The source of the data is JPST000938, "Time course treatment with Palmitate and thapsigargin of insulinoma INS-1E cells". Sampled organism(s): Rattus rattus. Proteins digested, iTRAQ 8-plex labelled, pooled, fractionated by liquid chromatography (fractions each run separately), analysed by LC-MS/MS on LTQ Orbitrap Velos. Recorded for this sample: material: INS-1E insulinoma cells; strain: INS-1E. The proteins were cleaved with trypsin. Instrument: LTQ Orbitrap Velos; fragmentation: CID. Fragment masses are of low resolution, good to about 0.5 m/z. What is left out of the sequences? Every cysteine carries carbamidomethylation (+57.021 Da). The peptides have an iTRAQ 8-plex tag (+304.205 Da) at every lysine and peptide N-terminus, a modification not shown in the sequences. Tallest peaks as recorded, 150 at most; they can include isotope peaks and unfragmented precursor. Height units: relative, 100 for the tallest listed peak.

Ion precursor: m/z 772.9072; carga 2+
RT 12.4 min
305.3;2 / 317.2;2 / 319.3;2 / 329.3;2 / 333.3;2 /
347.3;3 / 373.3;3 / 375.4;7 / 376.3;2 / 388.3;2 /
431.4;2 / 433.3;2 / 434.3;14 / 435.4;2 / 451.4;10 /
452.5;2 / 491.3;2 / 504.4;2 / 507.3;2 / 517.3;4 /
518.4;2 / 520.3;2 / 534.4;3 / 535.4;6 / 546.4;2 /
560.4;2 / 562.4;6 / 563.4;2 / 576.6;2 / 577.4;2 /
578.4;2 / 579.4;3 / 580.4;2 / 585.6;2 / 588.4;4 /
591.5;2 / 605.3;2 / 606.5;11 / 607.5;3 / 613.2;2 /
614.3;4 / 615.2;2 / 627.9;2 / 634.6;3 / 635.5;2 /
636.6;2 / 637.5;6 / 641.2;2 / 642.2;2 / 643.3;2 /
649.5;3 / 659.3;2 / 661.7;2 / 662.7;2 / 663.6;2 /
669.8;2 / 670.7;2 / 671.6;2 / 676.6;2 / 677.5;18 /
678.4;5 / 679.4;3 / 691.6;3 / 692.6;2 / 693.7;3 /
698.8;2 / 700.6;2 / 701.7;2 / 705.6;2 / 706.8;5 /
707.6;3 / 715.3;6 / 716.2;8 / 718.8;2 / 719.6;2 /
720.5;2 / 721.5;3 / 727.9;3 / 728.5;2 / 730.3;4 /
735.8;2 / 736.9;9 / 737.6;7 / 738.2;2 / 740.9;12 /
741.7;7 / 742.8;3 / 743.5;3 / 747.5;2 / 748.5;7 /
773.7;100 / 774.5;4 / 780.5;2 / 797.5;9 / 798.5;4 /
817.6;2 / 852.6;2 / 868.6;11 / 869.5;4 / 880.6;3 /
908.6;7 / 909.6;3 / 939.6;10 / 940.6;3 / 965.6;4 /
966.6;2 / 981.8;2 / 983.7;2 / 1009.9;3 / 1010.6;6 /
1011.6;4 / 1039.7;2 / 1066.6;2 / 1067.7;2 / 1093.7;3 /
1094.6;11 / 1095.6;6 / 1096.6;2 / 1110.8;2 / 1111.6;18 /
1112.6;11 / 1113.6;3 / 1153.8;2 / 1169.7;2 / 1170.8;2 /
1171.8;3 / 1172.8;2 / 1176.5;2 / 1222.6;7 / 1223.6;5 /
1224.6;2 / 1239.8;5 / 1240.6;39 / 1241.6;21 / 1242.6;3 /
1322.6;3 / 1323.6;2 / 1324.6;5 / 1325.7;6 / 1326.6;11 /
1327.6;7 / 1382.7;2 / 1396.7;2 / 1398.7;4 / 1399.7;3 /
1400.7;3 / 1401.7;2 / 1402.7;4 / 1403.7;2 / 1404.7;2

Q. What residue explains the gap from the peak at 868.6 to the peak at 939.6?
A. The distance between the peaks is 71.0, which fits the residue mass of alanine (A), 71.0.

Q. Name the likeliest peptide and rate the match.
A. ETAAACGEK
Estimated confidence: secure, 99%
Also possible: -

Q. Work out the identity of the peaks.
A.
451.4  y1
580.4  y2
637.5  y3
797.5  y4
868.6  y5
939.6  y6
1010.6  y7
1111.6  y8
434.3  b1
535.4  b2
606.5  b3
677.5  b4
748.5  b5
908.6  b6
965.6  b7
1094.6  b8
1093.7  y8-H2O
517.3  b2-H2O
588.4  b3-H2O
507.3  a2
649.5  a4
435.4  b1 M+1
452.5  y1 M+1
518.4  b2-H2O M+1
607.5  b3 M+1
678.4  b4 M+1
798.5  y4 M+1
869.5  y5 M+1
909.6  b6 M+1
940.6  y6 M+1
966.6  b7 M+1
1011.6  y7 M+1
1095.6  b8 M+1
1112.6  y8 M+1

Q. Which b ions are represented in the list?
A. b1, b2, b3, b4, b5, b6, b7 and b8.

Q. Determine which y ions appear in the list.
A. y1, y2, y3, y4, y5, y6, y7 and y8.

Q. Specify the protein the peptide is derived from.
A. Translin (Tsn, E9PT79, Rattus norvegicus), residues 298 to 306 (other genes whose proteins hold it: 1).

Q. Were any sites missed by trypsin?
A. None were missed.